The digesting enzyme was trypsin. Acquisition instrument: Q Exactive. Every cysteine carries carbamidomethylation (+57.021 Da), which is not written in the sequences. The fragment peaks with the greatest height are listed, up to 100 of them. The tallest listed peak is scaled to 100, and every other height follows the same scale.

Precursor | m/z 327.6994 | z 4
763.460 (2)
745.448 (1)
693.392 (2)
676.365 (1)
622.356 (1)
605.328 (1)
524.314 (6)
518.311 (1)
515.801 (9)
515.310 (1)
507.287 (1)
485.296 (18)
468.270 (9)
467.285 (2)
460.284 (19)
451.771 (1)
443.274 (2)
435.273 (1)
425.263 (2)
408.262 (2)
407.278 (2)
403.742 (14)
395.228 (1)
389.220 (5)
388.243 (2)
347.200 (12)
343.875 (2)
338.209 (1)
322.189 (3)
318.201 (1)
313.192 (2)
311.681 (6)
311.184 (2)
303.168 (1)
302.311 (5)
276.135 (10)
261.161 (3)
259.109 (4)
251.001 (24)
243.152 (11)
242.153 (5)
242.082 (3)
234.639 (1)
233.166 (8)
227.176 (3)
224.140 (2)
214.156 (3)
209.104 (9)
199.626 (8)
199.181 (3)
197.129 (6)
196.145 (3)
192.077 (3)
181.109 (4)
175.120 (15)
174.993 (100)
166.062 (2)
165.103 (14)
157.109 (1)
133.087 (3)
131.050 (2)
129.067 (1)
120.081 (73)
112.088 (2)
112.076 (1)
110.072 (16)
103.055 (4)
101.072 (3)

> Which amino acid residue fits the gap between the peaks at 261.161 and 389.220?
gap=128.059; residue=glutamine (Q); residue mass=128.059

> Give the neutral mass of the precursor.
Multiplying (m/z − 1.00728) by 4 gives a neutral mass of 1306.768 Da.

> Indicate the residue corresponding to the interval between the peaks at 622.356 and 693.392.
Observed 71.036, residue mass 71.037, matched to alanine (A).

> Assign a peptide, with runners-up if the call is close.
IFQLLAHPGRR, near certain, 99%

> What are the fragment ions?
101.072 -> imm(Q), 110.072 -> imm(H), 112.088 -> imm(R-NH3), 120.081 -> imm(F), 157.109 -> y1-H2O, 175.120 -> y1, 181.109 -> internal AH-CO, 199.181 -> internal LL-CO, 209.104 -> internal AH, 214.156 -> internal QL-CO, 227.176 -> internal LL, 233.166 -> a2, 234.639 -> y4-NH3^2, 242.153 -> internal QL, 243.152 -> y4^2, 261.161 -> b2, 276.135 -> internal FQ, 303.168 -> y5-NH3^2, 311.184 -> internal PGR, 311.681 -> y5^2, 322.189 -> internal LAH, 347.200 -> y6^2, 388.243 -> y3, 389.220 -> b3, 395.228 -> y7-NH3^2, 403.742 -> y7^2, 435.273 -> internal LLAH, 451.771 -> b8-H2O^2, 460.284 -> y8^2, 467.285 -> y4-H2O, 468.270 -> y4-NH3, 485.296 -> y4, 515.801 -> y9-NH3^2, 524.314 -> y9^2, 605.328 -> y5-NH3, 622.356 -> y5, 676.365 -> y6-NH3, 693.392 -> y6

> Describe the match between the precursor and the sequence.
Since the calculated m/z is 327.6978, the error works out to +4.8 ppm.